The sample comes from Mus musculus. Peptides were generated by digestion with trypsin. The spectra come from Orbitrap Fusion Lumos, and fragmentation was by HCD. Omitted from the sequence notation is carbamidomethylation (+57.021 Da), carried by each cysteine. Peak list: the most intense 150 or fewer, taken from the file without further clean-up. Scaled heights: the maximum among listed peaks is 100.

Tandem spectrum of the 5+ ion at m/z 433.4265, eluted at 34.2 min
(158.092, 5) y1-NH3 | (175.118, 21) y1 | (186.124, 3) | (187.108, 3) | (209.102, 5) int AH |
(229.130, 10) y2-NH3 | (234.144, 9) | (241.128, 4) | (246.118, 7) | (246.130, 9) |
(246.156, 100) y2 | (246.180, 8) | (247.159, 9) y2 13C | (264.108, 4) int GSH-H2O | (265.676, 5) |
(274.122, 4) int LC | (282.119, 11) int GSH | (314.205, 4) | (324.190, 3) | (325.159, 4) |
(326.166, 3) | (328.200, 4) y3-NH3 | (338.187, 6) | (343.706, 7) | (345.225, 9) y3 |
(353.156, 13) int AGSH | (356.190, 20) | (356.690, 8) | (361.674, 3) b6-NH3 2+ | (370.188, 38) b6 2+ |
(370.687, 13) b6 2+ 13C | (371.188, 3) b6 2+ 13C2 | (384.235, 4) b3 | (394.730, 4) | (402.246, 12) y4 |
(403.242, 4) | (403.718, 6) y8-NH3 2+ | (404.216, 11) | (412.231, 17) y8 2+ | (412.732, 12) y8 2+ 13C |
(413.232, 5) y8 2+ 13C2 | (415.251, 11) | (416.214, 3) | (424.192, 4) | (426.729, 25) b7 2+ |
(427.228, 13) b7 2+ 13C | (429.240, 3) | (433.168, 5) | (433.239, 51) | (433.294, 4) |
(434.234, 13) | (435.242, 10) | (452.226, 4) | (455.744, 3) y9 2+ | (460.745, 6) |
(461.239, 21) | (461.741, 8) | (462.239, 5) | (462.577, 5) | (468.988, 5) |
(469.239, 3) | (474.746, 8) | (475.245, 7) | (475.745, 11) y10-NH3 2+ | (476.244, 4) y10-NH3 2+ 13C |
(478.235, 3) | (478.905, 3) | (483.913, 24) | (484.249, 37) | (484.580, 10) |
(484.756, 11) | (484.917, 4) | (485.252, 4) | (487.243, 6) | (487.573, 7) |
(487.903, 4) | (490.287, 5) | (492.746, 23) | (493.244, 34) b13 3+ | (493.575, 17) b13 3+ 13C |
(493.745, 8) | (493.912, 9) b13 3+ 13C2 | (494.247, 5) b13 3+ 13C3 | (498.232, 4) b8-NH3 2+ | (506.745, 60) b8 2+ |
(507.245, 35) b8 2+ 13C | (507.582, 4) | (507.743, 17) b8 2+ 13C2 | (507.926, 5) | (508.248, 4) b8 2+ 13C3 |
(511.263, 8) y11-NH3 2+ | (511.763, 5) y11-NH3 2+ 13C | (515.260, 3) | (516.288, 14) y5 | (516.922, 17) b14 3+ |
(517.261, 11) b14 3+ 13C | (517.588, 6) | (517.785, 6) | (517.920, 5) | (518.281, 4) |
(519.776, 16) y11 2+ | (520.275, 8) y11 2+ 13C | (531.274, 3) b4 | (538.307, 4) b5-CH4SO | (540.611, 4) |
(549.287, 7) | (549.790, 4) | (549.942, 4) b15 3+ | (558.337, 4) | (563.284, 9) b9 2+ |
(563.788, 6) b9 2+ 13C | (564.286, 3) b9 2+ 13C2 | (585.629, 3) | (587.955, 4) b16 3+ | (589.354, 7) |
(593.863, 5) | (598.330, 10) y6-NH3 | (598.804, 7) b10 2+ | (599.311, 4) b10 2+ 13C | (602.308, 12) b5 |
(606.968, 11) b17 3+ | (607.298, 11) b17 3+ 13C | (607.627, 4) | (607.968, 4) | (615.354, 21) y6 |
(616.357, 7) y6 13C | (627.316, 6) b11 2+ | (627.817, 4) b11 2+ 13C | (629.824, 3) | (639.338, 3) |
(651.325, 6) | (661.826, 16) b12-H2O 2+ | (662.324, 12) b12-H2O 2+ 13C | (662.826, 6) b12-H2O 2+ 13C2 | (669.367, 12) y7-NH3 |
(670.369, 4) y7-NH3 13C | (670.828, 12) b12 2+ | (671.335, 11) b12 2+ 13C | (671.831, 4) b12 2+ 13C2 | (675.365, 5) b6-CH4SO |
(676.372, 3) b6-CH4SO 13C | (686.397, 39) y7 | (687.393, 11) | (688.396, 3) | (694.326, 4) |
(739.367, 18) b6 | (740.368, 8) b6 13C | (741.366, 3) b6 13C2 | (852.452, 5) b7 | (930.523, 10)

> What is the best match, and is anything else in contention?
  RINM[+15.9949]AHLCIAGSHAVNGVAR (prob. 99%)

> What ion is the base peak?
m/z: 246.156 | Ion: y2 | Description: the last 2 residues (AR), charge 1+

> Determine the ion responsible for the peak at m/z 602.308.
The peak at m/z 602.308 is assigned to b5, which represents the first 5 residues (RINMA), charge 1+.

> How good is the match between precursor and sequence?
Computed m/z 433.4263, giving +0.5 ppm error.